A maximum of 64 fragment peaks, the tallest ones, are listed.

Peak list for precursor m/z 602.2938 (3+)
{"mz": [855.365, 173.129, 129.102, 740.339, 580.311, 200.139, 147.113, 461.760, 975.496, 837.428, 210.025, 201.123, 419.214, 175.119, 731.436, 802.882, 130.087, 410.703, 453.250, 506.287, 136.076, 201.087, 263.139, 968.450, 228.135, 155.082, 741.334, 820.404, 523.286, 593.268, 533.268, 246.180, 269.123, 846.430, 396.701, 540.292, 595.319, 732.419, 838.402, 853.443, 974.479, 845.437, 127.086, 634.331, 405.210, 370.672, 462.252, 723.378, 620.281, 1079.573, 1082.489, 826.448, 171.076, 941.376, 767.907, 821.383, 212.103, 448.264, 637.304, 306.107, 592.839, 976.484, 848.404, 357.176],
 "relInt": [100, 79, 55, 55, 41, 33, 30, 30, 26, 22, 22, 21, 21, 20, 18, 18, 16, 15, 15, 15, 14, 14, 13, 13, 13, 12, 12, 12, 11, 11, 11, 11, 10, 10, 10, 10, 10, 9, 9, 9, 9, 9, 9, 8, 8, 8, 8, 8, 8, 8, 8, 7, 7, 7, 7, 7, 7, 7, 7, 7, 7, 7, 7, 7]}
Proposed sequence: TVKHEQNIDC[+57.0215]GGGYVK
Chance of being right: 99%
Formula: C76H121N23O26S; Theoretical neutral mass: 1803.8574 Da; Precursor error: +1.2 ppm; Bond coverage: 10 of 15; Order taken from the database: T1-V2, K3-E5, G12-Y14
Fragment ions: 129.102 is y1-H2O, 130.087 is y1-NH3, 136.076 is Imm-Y, 147.113 is y1, 173.129 is a2, 200.139 is int(NI-CO), 201.123 is b2, 228.135 is int(NI), 246.180 is y2, 263.139 is int(YV), 370.672 is y7 2+, 410.703 is b7-NH3 2+, 419.214 is b7 2+, 448.264 is b4-H2O, 523.286 is y5, 533.268 is b9 2+, 580.311 is y6, 595.319 is b5, 723.378 is b6, 740.339 is y7, 802.882 is y14 2+, 820.404 is b7-NH3, 837.428 is b7, 855.365 is y8, 968.450 is y9, 1082.489 is y10

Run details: The biological source of the sample is Homo sapiens. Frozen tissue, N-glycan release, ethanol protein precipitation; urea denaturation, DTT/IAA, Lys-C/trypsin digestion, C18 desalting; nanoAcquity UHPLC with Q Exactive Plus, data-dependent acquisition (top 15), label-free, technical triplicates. Sample conditions: material: lung tissue; clinical group: lung adenocarcinoma tumor; method: nanoLC-MS/MS, Q Exactive Plus, data-dependent, label-free. Fragmentation by HCD.